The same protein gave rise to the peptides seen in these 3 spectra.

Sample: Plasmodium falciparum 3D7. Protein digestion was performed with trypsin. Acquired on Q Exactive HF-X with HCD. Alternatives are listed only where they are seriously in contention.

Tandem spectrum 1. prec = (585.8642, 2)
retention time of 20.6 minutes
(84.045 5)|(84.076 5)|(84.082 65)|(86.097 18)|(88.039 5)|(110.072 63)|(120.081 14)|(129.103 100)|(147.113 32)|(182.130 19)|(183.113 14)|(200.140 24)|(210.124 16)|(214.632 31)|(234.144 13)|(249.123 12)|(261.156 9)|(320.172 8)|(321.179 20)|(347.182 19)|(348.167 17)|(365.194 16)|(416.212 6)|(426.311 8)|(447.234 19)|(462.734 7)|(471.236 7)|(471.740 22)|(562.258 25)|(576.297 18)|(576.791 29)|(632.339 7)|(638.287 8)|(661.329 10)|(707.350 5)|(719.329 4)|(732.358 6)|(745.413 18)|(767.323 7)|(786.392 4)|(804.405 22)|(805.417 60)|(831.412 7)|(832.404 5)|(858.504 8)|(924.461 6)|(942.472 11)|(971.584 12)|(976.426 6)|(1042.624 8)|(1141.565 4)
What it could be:
* KALILQDKNK: very high, 99%
Fragment ions:
mz,ion
129.103,y1-H2O+
84.082,immonium K-NH3
147.113,y1+
200.140,b2+
182.130,b2-H2O+
745.413,y6+
86.097,immonium L/I
183.113,b2-NH3+
971.584,y8+
261.156,y2+
1042.624,y9+
858.504,y7+
426.311,b4+
632.339,y5+
84.045,immonium Q-NH3
88.039,immonium D

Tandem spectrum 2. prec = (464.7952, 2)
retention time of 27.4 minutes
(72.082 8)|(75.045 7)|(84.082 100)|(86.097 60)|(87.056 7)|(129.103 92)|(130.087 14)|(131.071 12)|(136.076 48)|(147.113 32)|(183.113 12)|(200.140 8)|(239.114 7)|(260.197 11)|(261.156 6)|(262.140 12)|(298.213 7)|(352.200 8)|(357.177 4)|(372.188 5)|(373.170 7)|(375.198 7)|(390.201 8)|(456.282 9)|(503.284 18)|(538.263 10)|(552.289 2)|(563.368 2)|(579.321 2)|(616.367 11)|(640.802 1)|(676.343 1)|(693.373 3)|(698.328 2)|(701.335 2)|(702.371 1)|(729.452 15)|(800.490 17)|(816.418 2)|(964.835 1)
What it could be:
* KALILQDK: very high, 99%
Fragment ions:
mz,ion
84.082,immonium K-NH3
129.103,y1-H2O+
86.097,immonium L/I
147.113,y1+
503.284,y4+
800.490,y7+
729.452,y6+
130.087,y1-NH3+
262.140,y2+
183.113,b2-NH3+
616.367,y5+
456.282,precursor-NH3++
390.201,y3+
200.140,b2+
373.170,y3-NH3+
298.213,int ALI
372.188,y3-H2O+
357.177,int LQD

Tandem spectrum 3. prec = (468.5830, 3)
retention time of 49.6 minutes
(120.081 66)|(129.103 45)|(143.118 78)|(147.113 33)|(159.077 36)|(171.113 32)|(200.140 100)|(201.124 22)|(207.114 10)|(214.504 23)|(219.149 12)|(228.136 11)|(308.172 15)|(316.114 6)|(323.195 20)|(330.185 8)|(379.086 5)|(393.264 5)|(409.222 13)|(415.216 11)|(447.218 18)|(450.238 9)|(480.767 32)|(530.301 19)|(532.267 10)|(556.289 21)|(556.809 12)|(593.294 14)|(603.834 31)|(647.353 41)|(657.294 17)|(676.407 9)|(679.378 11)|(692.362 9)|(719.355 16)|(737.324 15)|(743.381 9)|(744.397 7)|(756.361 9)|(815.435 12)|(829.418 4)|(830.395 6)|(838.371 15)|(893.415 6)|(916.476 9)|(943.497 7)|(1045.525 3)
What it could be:
* NILGIHVAEYM[+15.9949]K: very high, 99%
Fragment ions:
mz,ion
200.140,a2+
129.103,y1-H2O+
147.113,y1+
447.218,y7++
657.294,y5+
308.172,int GIH
593.294,y5-CH4SO+
228.136,b2+
415.216,y7-CH4SO++
532.267,y9++
756.361,y6+
692.362,y6-CH4SO+
893.415,y7+
829.418,y7-CH4SO+
1045.525,y9-H2O+

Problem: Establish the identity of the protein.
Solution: 60S ribosomal protein L5, putative (PF3D7_1424100, Q8ILL3).

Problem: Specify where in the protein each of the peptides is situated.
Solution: KALILQDK (34-41), KALILQDKNK (34-43), NILGIHVAEYMK (197-208).

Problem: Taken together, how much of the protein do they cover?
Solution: 7% of the sequence (22 out of 294 residues).